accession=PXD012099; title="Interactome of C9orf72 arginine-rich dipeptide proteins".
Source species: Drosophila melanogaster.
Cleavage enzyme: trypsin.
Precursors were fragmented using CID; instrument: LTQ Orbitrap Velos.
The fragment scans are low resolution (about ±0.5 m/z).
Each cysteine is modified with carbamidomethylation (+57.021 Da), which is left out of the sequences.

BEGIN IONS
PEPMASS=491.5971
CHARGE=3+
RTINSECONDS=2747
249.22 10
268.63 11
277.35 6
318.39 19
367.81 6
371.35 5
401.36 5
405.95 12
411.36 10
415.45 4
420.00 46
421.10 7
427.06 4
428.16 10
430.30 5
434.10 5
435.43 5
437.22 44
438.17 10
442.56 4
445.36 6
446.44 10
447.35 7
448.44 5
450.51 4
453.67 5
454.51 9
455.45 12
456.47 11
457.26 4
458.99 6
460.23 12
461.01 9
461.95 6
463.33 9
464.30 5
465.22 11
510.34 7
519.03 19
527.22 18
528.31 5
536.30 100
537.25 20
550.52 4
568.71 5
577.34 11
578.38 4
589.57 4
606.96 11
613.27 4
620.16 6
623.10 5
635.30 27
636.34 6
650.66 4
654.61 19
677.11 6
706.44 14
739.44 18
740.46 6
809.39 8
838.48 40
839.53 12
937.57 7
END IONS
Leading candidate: KIADVPDVVVDRM[Oxidation]
Match probability: 0.99
Mods: oxidation on M13
Monoisotopic mass: 1471.7705 Da
Organism: Drosophila melanogaster
Precursor neutral mass: 1471.769 Da
Order not shown by the fragments: K1-D4, P6-D7, D11-R12
Peaks accounted for: 268.63: y4++, 318.39: y5++, 367.81: y6++, 420.00: b8++, 428.16: b4, 437.22: y3, 438.17: y3 13C, 519.03: b10++, 527.22: b5, 528.31: b5 13C, 536.30: y4, 537.25: y4 13C, 635.30: y5, 636.34: y5 13C, 654.61: b12++, 739.44: b7, 740.46: b7 13C, 838.48: b8, 839.53: b8 13C, 937.57: b9